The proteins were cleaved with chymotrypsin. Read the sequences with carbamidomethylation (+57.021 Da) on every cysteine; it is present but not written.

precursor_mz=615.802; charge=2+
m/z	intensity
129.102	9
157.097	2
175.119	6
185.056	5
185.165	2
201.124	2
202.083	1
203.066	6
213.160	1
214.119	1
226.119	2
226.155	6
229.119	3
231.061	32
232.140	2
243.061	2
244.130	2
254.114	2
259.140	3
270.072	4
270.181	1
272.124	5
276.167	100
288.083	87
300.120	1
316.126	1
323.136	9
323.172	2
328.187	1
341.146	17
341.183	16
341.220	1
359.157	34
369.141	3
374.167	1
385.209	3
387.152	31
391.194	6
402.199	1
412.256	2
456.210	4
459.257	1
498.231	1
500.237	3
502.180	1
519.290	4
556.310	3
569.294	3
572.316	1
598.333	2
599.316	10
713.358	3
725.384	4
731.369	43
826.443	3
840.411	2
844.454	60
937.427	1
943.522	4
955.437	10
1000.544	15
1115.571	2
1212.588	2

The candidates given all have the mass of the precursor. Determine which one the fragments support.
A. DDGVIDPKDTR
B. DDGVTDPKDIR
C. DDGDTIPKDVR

Selected: A, DDGVIDPKDTR. Matched b and y ion counts: 15 for A, 8 for B and 6 for C.

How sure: 0.99
Explained peaks: {"int. GV-CO": 129.10, "int. GV": 157.10, "y1": 175.12, "int. VI-CO": 185.17, "int. ID-CO": 201.12, "a2": 203.07, "int. VI": 213.16, "int. PK": 226.16, "int. ID": 229.12, "b2": 231.06, "int. KD": 244.13, "y2-NH3": 259.14, "b3-H2O": 270.07, "int. GVI": 270.18, "int. DGV": 272.12, "y2": 276.17, "b3": 288.08, "int. VID": 328.19, "int. DPK": 341.18, "a4": 359.16, "b4-H2O": 369.14, "y3-NH3": 374.17, "int. DGVI": 385.21, "b4": 387.15, "y3": 391.19, "int. DPKD": 456.21, "b5": 500.24, "y4": 519.29, "y5-H2O": 598.33, "y5-NH3": 599.32, "y6-H2O": 713.36, "y6": 731.37, "y7-H2O": 826.44, "b8": 840.41, "y7": 844.45, "b9-H2O": 937.43, "y8": 943.52, "b9": 955.44, "y9": 1000.54, "y10": 1115.57}